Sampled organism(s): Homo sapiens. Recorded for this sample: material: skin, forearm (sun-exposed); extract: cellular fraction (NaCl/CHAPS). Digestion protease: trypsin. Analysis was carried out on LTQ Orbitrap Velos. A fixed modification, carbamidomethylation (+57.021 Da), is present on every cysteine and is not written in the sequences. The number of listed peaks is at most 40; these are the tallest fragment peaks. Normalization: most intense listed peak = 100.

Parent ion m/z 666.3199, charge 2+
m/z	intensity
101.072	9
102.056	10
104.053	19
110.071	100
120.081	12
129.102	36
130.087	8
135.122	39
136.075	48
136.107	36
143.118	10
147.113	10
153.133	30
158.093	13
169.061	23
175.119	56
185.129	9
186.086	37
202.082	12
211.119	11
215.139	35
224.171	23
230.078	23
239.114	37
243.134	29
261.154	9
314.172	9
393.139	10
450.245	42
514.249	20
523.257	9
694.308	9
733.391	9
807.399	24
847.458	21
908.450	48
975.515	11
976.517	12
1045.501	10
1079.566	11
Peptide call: GQTHTLEDFQR
Assignment confidence: almost certain
Close rivals: none
Modified residues: none | Intensity explained: 57% | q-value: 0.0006 | From protein: 3-hydroxyacyl-CoA dehydrogenase type-2 (HSD17B10, Q99714) | Position in protein: 106-116 | Order taken from the database: G1-Q2, E7-D8, F9-Q10
Fragment annotation: 110.071 = imm(H); 175.119 = y1; 908.450 = y7; 450.245 = y3; 239.114 = TH internal; 186.086 = b2; 215.139 = TL internal; 243.134 = LE internal; 807.399 = y6; 169.061 = b2-NH3; 514.249 = y8-H2O^2; 158.093 = a2; 120.081 = imm(F); 211.119 = TH-CO internal; 102.056 = imm(E); 1045.501 = y8; 101.072 = imm(Q); 694.308 = y5; 523.257 = y8^2